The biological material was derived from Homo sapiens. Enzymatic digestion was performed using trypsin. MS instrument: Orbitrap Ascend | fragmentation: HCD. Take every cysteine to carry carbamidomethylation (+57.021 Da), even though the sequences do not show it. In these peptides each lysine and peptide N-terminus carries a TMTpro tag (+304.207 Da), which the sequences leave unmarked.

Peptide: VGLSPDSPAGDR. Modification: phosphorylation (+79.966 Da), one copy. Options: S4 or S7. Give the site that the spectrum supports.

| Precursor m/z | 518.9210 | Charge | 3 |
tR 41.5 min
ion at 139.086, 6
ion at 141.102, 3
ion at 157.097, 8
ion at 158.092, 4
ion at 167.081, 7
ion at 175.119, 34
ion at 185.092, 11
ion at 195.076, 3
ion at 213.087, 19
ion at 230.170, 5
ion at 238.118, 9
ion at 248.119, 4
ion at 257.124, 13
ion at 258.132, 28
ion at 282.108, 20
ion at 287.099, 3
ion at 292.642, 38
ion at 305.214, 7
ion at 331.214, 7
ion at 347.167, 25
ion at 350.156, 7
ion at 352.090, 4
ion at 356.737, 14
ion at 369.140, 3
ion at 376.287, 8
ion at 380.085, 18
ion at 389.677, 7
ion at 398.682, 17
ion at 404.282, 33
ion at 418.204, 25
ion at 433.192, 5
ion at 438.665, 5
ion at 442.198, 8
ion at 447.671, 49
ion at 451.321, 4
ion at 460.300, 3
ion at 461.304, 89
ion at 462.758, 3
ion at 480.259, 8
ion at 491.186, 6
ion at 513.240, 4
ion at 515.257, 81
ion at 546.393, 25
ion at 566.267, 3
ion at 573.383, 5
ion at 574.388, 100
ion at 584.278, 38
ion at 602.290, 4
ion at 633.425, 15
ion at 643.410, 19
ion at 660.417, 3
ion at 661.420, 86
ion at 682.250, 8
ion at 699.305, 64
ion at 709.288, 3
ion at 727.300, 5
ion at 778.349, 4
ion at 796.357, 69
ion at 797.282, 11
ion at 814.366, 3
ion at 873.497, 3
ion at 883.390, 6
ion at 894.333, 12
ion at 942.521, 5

S7 carries the modification: VGLSPDS[+79.9663]PAGDR. Ion(s) y8 2+ at 447.671, b4 at 661.420 and y8 at 894.333: match for S7, no match for S4.

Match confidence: 0.99
Ions assigned: 175.119 (y1); 347.167 (y3); 418.204 (y4); 515.257 (y5); 258.132 (y5 2+); 682.250 (y6); 797.282 (y7); 894.333 (y8); 447.671 (y8 2+); 491.186 (y9 2+); 404.282 (b1); 461.304 (b2); 574.388 (b3); 661.420 (b4); 873.497 (b6); 158.092 (y1-NH3); 584.278 (y6-H3PO4); 292.642 (y6-H3PO4 2+); 699.305 (y7-H3PO4); 350.156 (y7-H3PO4 2+); 796.357 (y8-H3PO4); 398.682 (y8-H3PO4 2+); 438.665 (y8-H2O 2+); 883.390 (y9-H3PO4); 442.198 (y9-H3PO4 2+); 643.410 (b4-H2O); 942.521 (b7-H3PO4); 376.287 (a1); 546.393 (a3); 633.425 (a4); 513.240 (prec-NH3 3+); 157.097 (int. SP-CO); 167.081 (int. SP-H2O); 185.092 (int. SP); 213.087 (int. PD); 380.085 (int. PDS[+79.9663]); 305.214 (cleaved tag)